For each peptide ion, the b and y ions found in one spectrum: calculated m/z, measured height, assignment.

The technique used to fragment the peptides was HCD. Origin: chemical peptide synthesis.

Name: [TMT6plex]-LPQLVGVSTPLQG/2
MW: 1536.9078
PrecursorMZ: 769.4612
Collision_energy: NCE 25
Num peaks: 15
204.098 340 y2
317.182 50 y3
343.254 70 b1
414.235 999 y4
515.282 100 y5
568.366 40 b3
602.314 50 y6
681.450 90 b4
758.404 40 y8
780.518 310 b5
837.540 140 b6
936.608 440 b7
1023.640 180 b8
1124.688 909 b9
1334.824 180 b11

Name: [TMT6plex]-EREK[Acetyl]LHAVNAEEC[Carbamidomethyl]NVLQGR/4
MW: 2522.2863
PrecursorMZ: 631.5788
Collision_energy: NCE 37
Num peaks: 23
175.119 110 y1
232.140 240 y2
355.540 290 b6^3
360.199 250 y3
379.219 190 b7^3
412.242 130 b8^3
450.256 529 b9^3
464.277 60 b5^2
473.283 769 y4
473.935 290 b10^3
532.806 999 b6^2
568.325 849 b7^2
572.352 210 y5
617.859 410 b8^2
674.880 659 b9^2
686.394 300 y6
710.399 380 b10^2
774.920 370 b11^2
839.442 210 b12^2
846.425 360 y7
975.468 200 y8
976.478 150 b14^2
1289.590 50 y11

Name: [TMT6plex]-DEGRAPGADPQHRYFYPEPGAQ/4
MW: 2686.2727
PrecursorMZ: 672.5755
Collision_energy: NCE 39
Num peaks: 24
147.076 300 y1
218.114 110 y2
275.135 20 y3
344.185 100 b4^2
345.197 80 b1
372.188 220 y4
379.703 20 b5^2
456.740 10 b7^2
474.240 30 b2
492.259 30 b8^2
531.261 20 b3
539.608 40 b13^3
549.773 999 b9^2
593.962 20 b14^3
642.985 50 b15^3
662.328 50 b11^2
687.362 20 b4
697.340 60 b16^3
729.690 30 b17^3
730.858 20 b12^2
772.705 80 b18^3
824.063 20 b20^3
1098.538 70 b9
1158.553 10 b18^2

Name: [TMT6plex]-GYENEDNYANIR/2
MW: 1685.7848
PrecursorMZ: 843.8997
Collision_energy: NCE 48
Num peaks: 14
175.119 999 y1
287.192 869 b1
288.203 240 y2
402.246 80 y3
450.255 609 b2
473.283 120 y4
579.298 619 b3
636.346 70 y5
693.341 480 b4
750.389 350 y6
822.383 160 b5
865.416 70 y7
937.410 519 b6
1051.453 210 b7

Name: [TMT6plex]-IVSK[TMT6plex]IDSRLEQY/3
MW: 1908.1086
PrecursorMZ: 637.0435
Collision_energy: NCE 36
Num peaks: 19
182.081 70 y1
310.140 40 y2
343.254 170 b1
442.323 110 b2
443.810 100 b4^2
500.352 100 b5^2
529.355 40 b3
557.865 999 b6^2
601.381 70 b7^2
690.888 30 y9^2
708.367 20 y5
734.404 130 y10^2
783.938 300 y11^2
795.400 919 y6
800.495 40 b10^2
864.525 20 b11^2
910.427 60 y7
1023.511 60 y8
1467.800 20 y10

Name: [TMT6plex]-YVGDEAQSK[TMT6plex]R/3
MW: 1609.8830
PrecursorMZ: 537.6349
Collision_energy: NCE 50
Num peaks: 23
175.119 879 y1
266.692 50 y2^2
310.208 30 y3^2
374.237 30 y4^2
393.234 989 b1
409.756 200 y5^2
474.277 250 y6^2
492.302 350 b2
532.377 20 y2
549.323 270 b3
560.301 70 y8^2
609.836 60 y9^2
619.409 30 y3
664.350 999 b4
747.467 20 y4
793.393 340 b5
818.505 50 y5
864.430 80 b6
947.547 70 y6
992.489 30 b7
1079.521 20 b8
1119.596 60 y8
1218.664 30 y9

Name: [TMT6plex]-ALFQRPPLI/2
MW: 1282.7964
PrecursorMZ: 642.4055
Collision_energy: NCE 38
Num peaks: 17
132.102 20 y1
245.186 40 y2
301.207 629 b1
342.239 220 y3
414.291 539 b2
423.263 270 b5^2
439.292 999 y4
471.790 20 b6^2
520.316 20 b7^2
561.360 420 b3
576.858 40 b8^2
595.393 60 y5
689.418 260 b4
723.451 50 y6
845.519 70 b5
870.520 100 y7
983.604 60 y8

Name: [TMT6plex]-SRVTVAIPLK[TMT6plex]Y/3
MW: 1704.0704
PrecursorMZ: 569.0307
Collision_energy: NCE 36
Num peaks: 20
182.081 10 y1
237.155 30 b2^2
337.213 40 b4^2
375.242 140 y4^2
386.748 70 b5^2
422.266 519 b6^2
478.808 280 b7^2
527.335 80 b8^2
539.339 320 y2
583.877 30 b9^2
652.423 210 y3
673.419 10 b4
749.476 999 y4
772.488 70 b5
843.525 440 b6
862.560 50 y5
933.597 30 y6
956.609 240 b7
1032.666 10 y7
1166.746 30 b9

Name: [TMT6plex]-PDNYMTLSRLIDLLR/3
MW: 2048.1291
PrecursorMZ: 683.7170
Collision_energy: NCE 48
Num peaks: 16
175.119 999 y1
288.203 70 y2
401.287 759 y3
442.250 450 b2
449.795 20 y7^2
516.314 70 y4
556.293 529 b3
629.398 80 y5
654.334 90 b9^2
719.356 350 b4
742.482 110 y6
767.418 20 b11^2
804.451 40 y13^2
824.932 220 b12^2
850.397 140 b5
951.444 60 b6

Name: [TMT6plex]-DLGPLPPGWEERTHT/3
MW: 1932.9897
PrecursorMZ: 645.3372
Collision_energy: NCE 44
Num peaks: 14
257.124 50 y2
345.197 400 b1
358.172 20 y3
458.281 210 b2
515.303 999 b3
556.760 20 y9^2
612.355 170 b4
643.316 40 y5
725.440 120 b5
772.358 30 y6
958.438 20 y7
1015.459 40 y8
1112.512 60 y9
1209.565 10 y10

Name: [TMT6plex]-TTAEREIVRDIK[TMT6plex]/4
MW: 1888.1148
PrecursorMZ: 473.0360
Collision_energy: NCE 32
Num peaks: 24
245.184 30 y2^2
287.190 20 y5^3
331.218 60 b1
376.276 879 y1
380.748 60 y4^2
394.727 240 b5^2
419.933 719 y8^3
429.252 240 b9^3
430.282 220 y5^2
432.266 230 b2
459.248 210 b6^2
462.947 30 y9^3
467.595 999 b10^3
486.626 40 y10^3
486.824 450 y6^2
489.360 340 y2
503.303 350 b3
505.289 60 b11^3
515.790 340 b7^2
520.309 90 y11^3
551.345 609 y7^2
565.324 260 b8^2
604.387 170 y3
632.345 190 b4

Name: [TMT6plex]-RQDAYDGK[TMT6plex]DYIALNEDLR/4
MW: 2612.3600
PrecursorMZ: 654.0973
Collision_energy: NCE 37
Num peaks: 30
175.119 180 y1
193.639 20 b1^2
257.669 20 b2^2
288.203 999 y2
315.182 589 b3^2
350.701 40 b4^2
386.271 20 b1
403.230 40 y3
432.232 30 b5^2
464.926 10 b8^3
489.746 190 b6^2
503.268 250 b9^3
532.273 10 y4
557.623 80 b10^3
595.318 50 b11^3
618.997 50 b12^3
629.357 20 b3
646.315 60 y5
754.399 50 b9^2
759.400 40 y6
776.062 20 b16^3
818.449 30 y12^2
830.437 60 y7
835.931 20 b10^2
892.473 10 b11^2
927.991 10 b12^2
943.521 10 y8
978.484 20 b6
993.013 10 y15^2
1106.584 20 y9

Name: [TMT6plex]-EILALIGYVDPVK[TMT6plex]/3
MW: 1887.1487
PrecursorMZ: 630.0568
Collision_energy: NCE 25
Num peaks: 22
286.702 470 y3^2
344.216 110 y4^2
376.276 140 y1
393.750 10 y5^2
472.297 10 b2
475.281 10 y6^2
475.344 70 y2
503.792 10 y7^2
560.334 10 y8^2
572.397 999 y3
585.381 30 b3
656.418 180 b4
687.424 749 y4
769.502 460 b5
786.492 160 y5
882.586 270 b6
939.608 619 b7
949.556 40 y6
1006.577 90 y7
1102.671 170 b8
1201.739 40 b9
1316.766 100 b10

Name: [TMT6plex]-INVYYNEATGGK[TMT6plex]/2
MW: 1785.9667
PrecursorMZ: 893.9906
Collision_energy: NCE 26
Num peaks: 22
343.254 999 b1
376.276 290 y1
433.297 150 y2
457.297 519 b2
490.319 529 y3
556.366 889 b3
591.366 470 y4
662.403 619 y5
719.429 749 b4
791.446 260 y6
882.492 480 b5
905.489 619 y7
996.535 260 b6
1068.552 769 y8
1125.578 549 b7
1196.615 310 b8
1231.616 989 y9
1297.663 230 b9
1330.684 290 y10
1354.684 80 b10
1411.706 100 b11
1444.727 879 y11